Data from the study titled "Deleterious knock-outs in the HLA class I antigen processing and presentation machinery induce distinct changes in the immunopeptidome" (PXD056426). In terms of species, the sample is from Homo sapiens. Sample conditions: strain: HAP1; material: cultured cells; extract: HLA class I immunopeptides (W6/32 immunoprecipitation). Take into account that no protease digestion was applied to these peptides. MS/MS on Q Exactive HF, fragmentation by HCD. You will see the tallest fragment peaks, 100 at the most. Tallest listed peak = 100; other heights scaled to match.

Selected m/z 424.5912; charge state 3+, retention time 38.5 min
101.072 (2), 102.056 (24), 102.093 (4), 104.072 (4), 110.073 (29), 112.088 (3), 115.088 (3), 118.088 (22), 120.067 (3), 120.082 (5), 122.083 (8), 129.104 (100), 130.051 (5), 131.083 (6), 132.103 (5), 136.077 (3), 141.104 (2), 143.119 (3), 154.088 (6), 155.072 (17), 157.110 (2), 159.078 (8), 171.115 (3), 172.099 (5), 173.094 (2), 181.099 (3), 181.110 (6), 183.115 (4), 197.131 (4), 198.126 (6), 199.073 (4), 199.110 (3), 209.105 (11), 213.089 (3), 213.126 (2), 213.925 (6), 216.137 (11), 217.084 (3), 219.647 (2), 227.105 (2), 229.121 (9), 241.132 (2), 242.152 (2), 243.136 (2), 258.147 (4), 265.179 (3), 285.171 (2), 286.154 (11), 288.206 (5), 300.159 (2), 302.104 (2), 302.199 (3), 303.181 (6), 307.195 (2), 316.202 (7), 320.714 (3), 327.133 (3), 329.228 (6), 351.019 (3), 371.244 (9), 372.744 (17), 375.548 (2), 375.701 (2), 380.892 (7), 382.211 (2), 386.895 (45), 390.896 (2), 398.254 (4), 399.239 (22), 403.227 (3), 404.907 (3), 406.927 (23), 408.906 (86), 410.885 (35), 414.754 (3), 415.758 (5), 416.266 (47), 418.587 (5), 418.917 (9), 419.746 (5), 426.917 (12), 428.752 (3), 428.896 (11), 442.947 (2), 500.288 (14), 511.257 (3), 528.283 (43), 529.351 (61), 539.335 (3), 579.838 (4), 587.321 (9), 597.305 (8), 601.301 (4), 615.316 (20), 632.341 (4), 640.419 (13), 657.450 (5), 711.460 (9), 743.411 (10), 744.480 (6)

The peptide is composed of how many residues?
Peptide length = 10 residues.

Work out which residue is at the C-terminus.
The residue is leucine or isoleucine (L/I).

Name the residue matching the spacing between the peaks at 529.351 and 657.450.
gap=128.099; residue=lysine (K); residue mass=128.095

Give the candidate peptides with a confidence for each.
1) RELESKLQRL (very strong, 99%)

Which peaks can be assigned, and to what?
529.351 is y4+, 416.266 is y3+, 528.283 is b4+, 102.056 is imm E, 399.239 is b3+, 615.316 is b5+, 372.744 is y6++, 500.288 is a4+, 640.419 is y5-NH3+, 286.154 is b2+, 743.411 is b6+, 587.321 is a5+, 371.244 is a3+, 418.917 is precursor-NH3+++, 597.305 is b5-H2O+, 329.228 is y5++, 744.480 is y6+, 419.746 is b7-H2O++, 418.587 is precursor-H2O+++, 288.206 is y2+, 132.103 is y1+, 657.450 is y5+, 398.254 is y3-H2O+, 428.752 is b7++, 265.179 is y4++, 320.714 is y5-NH3++, 112.088 is imm R-NH3, 511.257 is b4-NH3+, 101.072 is imm Q, 382.211 is b3-NH3+

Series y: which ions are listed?
y1, y2, y3, y4, y5 and y6.

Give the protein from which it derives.
Nephrocystin-3 (NPHP3, Q7Z494), residues 191 to 200.

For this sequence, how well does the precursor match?
The theoretical value, m/z 424.5859, yields a relative error of +12.6 ppm.

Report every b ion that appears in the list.
b2, b3, b4, b5, b6 and b7.